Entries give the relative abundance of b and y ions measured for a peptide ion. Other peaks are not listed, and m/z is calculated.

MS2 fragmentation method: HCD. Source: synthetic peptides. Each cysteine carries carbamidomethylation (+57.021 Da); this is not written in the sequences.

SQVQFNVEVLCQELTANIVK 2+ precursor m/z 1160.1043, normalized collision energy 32
-----
147.113=5 <y1>
216.098=100 <b2>
246.181=11 <y2>
315.166=40 <b3>
359.265=5 <y3>
443.225=21 <b4>
473.308=23 <y4>
544.345=18 <y5>
588.308=10 <y10(2+)>
590.293=19 <b5>
645.393=29 <y6>
704.336=8 <b6>
758.477=16 <y7>
803.405=19 <b7>
887.520=12 <y8>
932.447=6 <b8>
1015.578=12 <y9>
1031.516=5 <b9>
1144.600=3 <b10>
1175.609=44 <y10>
1288.693=46 <y11>
1387.761=24 <y12>
1516.804=48 <y13>
1615.872=12 <y14>
1729.915=14 <y15>
1876.984=12 <y16>
-----

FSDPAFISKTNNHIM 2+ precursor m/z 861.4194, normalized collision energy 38
-----
235.108=38 <b2>
350.135=92 <b3>
400.201=78 <y3>
447.187=31 <b4>
514.244=21 <y4>
518.225=63 <b5>
665.293=100 <b6>
686.856=21 <y12(2+)>
729.335=47 <y6>
778.377=52 <b7>
857.430=33 <y7>
944.462=66 <y8>
1057.546=54 <y9>
1204.614=25 <y10>
-----

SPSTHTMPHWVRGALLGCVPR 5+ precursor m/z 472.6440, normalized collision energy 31
-----
136.589=7 <y2(2+)>
175.119=42 <y1>
185.092=15 <b2>
272.172=100 <y2>
371.240=34 <y3>
488.719=7 <b9(2+)>
510.231=10 <b5>
515.917=20 <b14(3+)>
531.271=23 <y4>
539.965=8 <y14(3+)>
553.612=17 <b15(3+)>
588.292=40 <y5>
599.348=15 <y11(2+)>
610.314=20 <b17(3+)>
692.388=18 <y12(2+)>
773.373=18 <b14(2+)>
809.443=12 <y14(2+)>
829.915=11 <b15(2+)>
914.967=9 <b17(2+)>
-----

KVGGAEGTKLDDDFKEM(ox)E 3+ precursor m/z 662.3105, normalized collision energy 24
-----
148.060=6 <y1>
228.171=15 <b2>
285.192=3 <b3>
295.096=12 <y2>
413.251=3 <b5>
414.732=4 <b9(2+)>
424.138=7 <y3>
471.274=22 <b10(2+)>
528.788=27 <b11(2+)>
542.293=6 <b6>
552.233=8 <y4>
579.237=4 <y9(2+)>
586.301=24 <b12(2+)>
599.315=2 <b7>
643.284=5 <y10(2+)>
643.815=26 <b13(2+)>
699.302=20 <y5>
700.362=17 <b8>
717.349=6 <b14(2+)>
722.319=10 <y12(2+)>
781.396=14 <b15(2+)>
786.840=5 <y13(2+)>
814.329=13 <y6>
822.359=3 <y14(2+)>
828.457=9 <b9>
845.918=11 <b16(2+)>
850.870=4 <y15(2+)>
879.380=100 <y16(2+)>
928.915=60 <y17(2+)>
1044.383=16 <y8>
1157.467=9 <y9>
-----

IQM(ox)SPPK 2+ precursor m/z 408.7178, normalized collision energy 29
-----
147.113=13 <y1>
242.150=35 <b2>
244.166=26 <y2>
341.218=100 <y3>
352.176=18 <y6(2+)>
389.185=2 <b3>
428.250=34 <y4>
476.217=5 <b4>
575.286=79 <y5>
703.344=63 <y6>
-----

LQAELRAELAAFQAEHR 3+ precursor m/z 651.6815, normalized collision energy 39
-----
156.593=1 <y2(2+)>
175.119=81 <y1>
242.150=46 <b2>
256.632=2 <y4(2+)>
312.178=71 <y2>
313.187=17 <b3>
356.211=2 <b6(2+)>
394.196=6 <y6(2+)>
441.220=15 <y3>
442.230=5 <b4>
456.251=10 <b8(2+)>
512.258=52 <y4>
512.793=4 <b9(2+)>
548.311=3 <b10(2+)>
640.316=50 <y5>
699.865=4 <y12(2+)>
711.415=5 <b6>
756.408=46 <y13(2+)>
756.912=38 <b14(2+)>
787.385=39 <y6>
820.929=14 <y14(2+)>
821.433=16 <b15(2+)>
856.447=100 <y15(2+)>
858.422=40 <y7>
911.495=35 <b8>
920.477=24 <y16(2+)>
929.459=27 <y8>
1024.579=11 <b9>
1042.543=12 <y9>
1095.616=11 <b10>
1166.653=15 <b11>
1171.585=7 <y10>
1242.623=10 <y11>
1313.721=5 <b12>
-----

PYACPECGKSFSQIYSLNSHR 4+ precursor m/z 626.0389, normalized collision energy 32
-----
175.119=4 <y1>
257.130=1 <y4(2+)>
261.123=5 <b2>
312.178=1 <y2>
313.672=2 <y5(2+)>
332.160=5 <b3>
357.188=3 <y6(2+)>
399.210=3 <y3>
438.720=4 <y7(2+)>
480.241=1 <y12(3+)>
492.191=9 <b4>
495.262=1 <y8(2+)>
513.253=14 <y4>
575.736=1 <b10(2+)>
602.807=1 <y10(2+)>
626.337=100 <y5>
649.271=2 <b11(2+)>
670.655=2 <y17(3+)>
692.787=2 <b12(2+)>
713.369=23 <y6>
718.286=3 <b6>
719.857=1 <y12(2+)>
723.998=1 <y18(3+)>
747.677=1 <y19(3+)>
756.816=5 <b13(2+)>
812.416=1 <y14(2+)>
813.358=3 <b14(2+)>
876.432=16 <y7>
892.431=1 <y15(2+)>
989.516=3 <y8>
1005.479=4 <y17(2+)>
1204.607=1 <y10>
-----

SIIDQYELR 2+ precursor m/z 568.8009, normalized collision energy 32
-----
175.119=11 <y1>
201.123=60 <b2>
288.203=15 <y2>
314.207=4 <b3>
354.687=2 <y5(2+)>
412.201=1 <y6(2+)>
417.246=9 <y3>
429.234=2 <b4>
468.743=3 <y7(2+)>
557.293=1 <b5>
580.309=23 <y4>
708.367=42 <y5>
823.394=95 <y6>
936.479=100 <y7>
1049.563=1 <y8>
-----

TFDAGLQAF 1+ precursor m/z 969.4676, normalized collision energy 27
-----
166.086=50 <y1>
237.123=6 <y2>
249.123=24 <b2>
364.150=78 <b3>
365.182=64 <y3>
435.187=35 <b4>
478.266=16 <y4>
492.209=86 <b5>
535.287=7 <y5>
605.293=100 <b6>
606.325=11 <y6>
721.352=8 <y7>
733.352=72 <b7>
804.389=76 <b8>
-----

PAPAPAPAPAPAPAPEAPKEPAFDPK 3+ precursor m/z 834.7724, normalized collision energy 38
-----
147.113=15 <y1>
169.097=99 <b2>
244.166=91 <y2>
266.150=45 <b3>
337.187=100 <b4>
359.193=2 <y3>
434.240=10 <b5>
505.277=39 <b6>
602.330=4 <b7>
663.340=9 <y12(2+)>
673.367=31 <b8>
674.351=28 <y6>
698.859=2 <y13(2+)>
747.385=8 <y14(2+)>
770.420=3 <b9>
803.393=8 <y7>
831.430=7 <y16(2+)>
841.457=18 <b10>
915.475=3 <y18(2+)>
1009.547=8 <b12>
1028.541=14 <y9>
1099.578=3 <y10>
1177.636=2 <b14>
1325.674=8 <y12>
1493.763=5 <y14>
1661.853=3 <y16>
-----

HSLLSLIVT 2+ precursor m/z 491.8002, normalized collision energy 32
-----
110.071=8 <imm H>
120.066=25 <y1>
219.134=32 <y2>
225.098=9 <b2>
326.195=2 <b6(2+)>
338.182=7 <b3>
451.266=18 <b4>
538.298=25 <b5>
651.382=100 <b6>
764.466=70 <b7>
845.534=2 <y8>
863.535=5 <b8>
-----